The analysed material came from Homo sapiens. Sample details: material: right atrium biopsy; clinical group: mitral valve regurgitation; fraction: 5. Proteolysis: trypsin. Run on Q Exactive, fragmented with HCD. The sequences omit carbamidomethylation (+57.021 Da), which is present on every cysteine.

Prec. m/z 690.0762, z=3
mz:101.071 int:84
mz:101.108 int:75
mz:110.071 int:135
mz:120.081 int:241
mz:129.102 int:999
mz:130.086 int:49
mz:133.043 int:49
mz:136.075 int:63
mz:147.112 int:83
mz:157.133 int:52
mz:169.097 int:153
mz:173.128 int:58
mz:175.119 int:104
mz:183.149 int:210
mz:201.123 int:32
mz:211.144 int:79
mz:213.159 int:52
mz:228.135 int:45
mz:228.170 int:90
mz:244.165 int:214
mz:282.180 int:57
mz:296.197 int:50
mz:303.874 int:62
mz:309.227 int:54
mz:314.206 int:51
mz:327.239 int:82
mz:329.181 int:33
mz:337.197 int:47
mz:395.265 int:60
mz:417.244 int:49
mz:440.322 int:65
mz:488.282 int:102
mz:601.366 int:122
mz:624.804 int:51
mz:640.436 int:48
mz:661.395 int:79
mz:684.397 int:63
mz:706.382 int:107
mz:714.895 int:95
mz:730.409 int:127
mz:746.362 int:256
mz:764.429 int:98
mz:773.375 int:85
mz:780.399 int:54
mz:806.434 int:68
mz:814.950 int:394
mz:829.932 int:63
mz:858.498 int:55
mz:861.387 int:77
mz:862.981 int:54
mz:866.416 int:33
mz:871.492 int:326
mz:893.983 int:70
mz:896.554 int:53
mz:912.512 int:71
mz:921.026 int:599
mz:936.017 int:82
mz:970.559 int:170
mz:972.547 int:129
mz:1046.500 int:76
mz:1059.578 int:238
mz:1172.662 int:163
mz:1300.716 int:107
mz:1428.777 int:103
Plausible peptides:
- KVVITVQQLSNKELAIER (prob. 99%)
Modified residues: none
Chemical formula: C91H162N26O28
Monoisotopic mass: 2067.2052 Da
Error: +0.8 ppm
Bonds covered: 16 of 17
Source protein: Rab GTPase-activating protein 1-like (RABGAP1L, Q5R372)
Protein's organism: Homo sapiens
Residues the ladder does not order: I16-E17
Peaks accounted for: 101.071 is Q immonium, 101.108 is a1, 173.128 is int. TV-CO, 175.119 is y1, 201.123 is int. TV, 211.144 is b2-NH3, 213.159 is int. VI, 228.135 is int. VQ, 228.170 is b2, 296.197 is int. VIT-H2O, 309.227 is b3-H2O, 314.206 is int. VIT, 327.239 is b3, 329.181 is int. TVQ, 417.244 is y3, 440.322 is b4, 488.282 is y4, 601.366 is y5, 640.436 is b6, 661.395 is b12-NH3++, 684.397 is precursor-NH3+++, 706.382 is y12-NH3++, 714.895 is y12++, 730.409 is y6, 764.429 is y13++, 806.434 is y14-NH3++, 814.950 is y14++, 858.498 is y7, 862.981 is y15-NH3++, 871.492 is y15++, 896.554 is b8, 912.512 is y16-NH3++, 921.026 is y16++, 970.559 is y17++, 972.547 is y8, 1059.578 is y9, 1172.662 is y10, 1300.716 is y11, 1428.777 is y12